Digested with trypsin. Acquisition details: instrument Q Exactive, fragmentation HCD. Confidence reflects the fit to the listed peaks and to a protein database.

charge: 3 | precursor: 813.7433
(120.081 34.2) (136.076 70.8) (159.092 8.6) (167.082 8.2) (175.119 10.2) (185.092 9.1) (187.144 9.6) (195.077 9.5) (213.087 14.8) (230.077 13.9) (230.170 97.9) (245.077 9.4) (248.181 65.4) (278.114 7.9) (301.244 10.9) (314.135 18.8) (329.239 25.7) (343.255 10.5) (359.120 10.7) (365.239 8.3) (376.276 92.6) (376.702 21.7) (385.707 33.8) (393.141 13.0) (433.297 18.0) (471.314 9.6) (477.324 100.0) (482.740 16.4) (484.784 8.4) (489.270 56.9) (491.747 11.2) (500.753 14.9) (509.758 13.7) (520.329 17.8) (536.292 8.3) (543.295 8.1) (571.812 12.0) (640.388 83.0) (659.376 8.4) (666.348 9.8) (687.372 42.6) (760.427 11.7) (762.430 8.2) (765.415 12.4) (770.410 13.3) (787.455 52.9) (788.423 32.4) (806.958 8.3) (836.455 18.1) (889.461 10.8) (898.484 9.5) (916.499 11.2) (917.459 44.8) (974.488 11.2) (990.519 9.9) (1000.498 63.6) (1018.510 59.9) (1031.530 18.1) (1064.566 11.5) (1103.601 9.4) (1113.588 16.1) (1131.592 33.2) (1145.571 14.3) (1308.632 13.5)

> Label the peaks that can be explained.
m/z 376.276: y1
m/z 477.324: y2
m/z 640.388: y3
m/z 787.455: y4
m/z 916.499: y5
m/z 1031.530: y6
m/z 1145.571: y7
m/z 1308.632: y8
m/z 329.239: b1
m/z 489.270: b2
m/z 687.372: b4
m/z 788.423: b5
m/z 917.459: b6
m/z 1018.510: b7
m/z 1131.592: b8
m/z 898.484: y5-H2O
m/z 770.410: b5-H2O
m/z 1000.498: b7-H2O
m/z 1113.588: b8-H2O
m/z 301.244: a1
m/z 659.376: a4
m/z 760.427: a5
m/z 889.461: a6
m/z 990.519: a7
m/z 1103.601: a8
m/z 230.077: internal-ND
m/z 245.077: internal-DE
m/z 278.114: internal-YN
m/z 359.120: internal-NDE
m/z 393.141: internal-YND
m/z 120.081: imm(F)
m/z 136.076: imm(Y)
m/z 230.170: intact tag

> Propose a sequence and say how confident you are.
[TMT6plex]-VC[Carbamidomethyl]PTTETIYNDEFYTK[TMT6plex]
ID confidence: 99%